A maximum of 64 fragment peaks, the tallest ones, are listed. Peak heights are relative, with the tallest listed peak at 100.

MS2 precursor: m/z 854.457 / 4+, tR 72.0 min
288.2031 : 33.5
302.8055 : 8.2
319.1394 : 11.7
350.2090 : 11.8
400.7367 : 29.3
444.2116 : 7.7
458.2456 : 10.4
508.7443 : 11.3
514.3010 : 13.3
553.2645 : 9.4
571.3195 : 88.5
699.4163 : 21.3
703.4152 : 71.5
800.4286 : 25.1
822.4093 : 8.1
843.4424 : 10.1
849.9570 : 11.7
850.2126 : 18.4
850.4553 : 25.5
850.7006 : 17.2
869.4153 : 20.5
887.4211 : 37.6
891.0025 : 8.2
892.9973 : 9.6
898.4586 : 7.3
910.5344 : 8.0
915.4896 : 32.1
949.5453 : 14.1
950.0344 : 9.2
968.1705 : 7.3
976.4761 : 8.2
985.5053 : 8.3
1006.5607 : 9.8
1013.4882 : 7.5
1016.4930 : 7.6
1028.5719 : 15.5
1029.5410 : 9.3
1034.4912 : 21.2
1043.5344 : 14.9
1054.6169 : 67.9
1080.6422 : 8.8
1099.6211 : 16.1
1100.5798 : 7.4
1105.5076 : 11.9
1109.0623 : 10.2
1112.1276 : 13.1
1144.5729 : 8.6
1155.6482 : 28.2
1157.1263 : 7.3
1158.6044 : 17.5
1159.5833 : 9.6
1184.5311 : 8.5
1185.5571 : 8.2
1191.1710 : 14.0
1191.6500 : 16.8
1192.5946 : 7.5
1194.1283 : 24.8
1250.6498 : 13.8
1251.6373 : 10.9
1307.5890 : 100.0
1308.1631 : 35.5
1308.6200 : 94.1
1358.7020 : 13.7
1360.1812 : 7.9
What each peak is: 288.2031 -> y2, 514.3010 -> y4, 571.3195 -> y5, 699.4163 -> y6, 350.2090 -> y6^2+, 400.7367 -> y7^2+, 915.4896 -> y8, 458.2456 -> y8^2+, 1028.5719 -> y9, 1099.6211 -> y10, 892.9973 -> y16^2+, 949.5453 -> y17^2+, 1054.6169 -> y19^2+, 703.4152 -> y19^3+, 1112.1276 -> y20^2+, 1155.6482 -> y21^2+, 1191.1710 -> y22^2+, 887.4211 -> b8, 444.2116 -> b8^2+, 1034.4912 -> b9, 1105.5076 -> b10, 553.2645 -> b10^2+, 1307.5890 -> b12, 1109.0623 -> b20^2+, 1158.6044 -> b21^2+, 1194.1283 -> b22^2+, 1250.6498 -> b23^2+, 1308.1631 -> b24^2+, 1358.7020 -> b25^2+, 898.4586 -> y8-NH3, 869.4153 -> b8-H2O, 1016.4930 -> b9-H2O, 508.7443 -> b9-H2O^2+, 849.9570 -> p-H2O^4+, 850.2126 -> p-NH3^4+
Call: NVREATESFASDPILYRPVAVALDTKGPEIR - 99%
PTMs: none | Calculated mass: 3413.7943 Da | Matched intensity: 69% | Bond coverage: 16 of 30 | Source protein: Pyruvate kinase PKM (Pkm, P52480) | Position in protein: 90-120 | Protein's organism: Mus musculus | Precursor neutral mass: 3413.799 Da

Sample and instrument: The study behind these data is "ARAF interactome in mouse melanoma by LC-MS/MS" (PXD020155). The specimen is from Mus musculus. Protease: trypsin. Mass spectrometer: Q Exactive HF-X. Fragmentation method: HCD.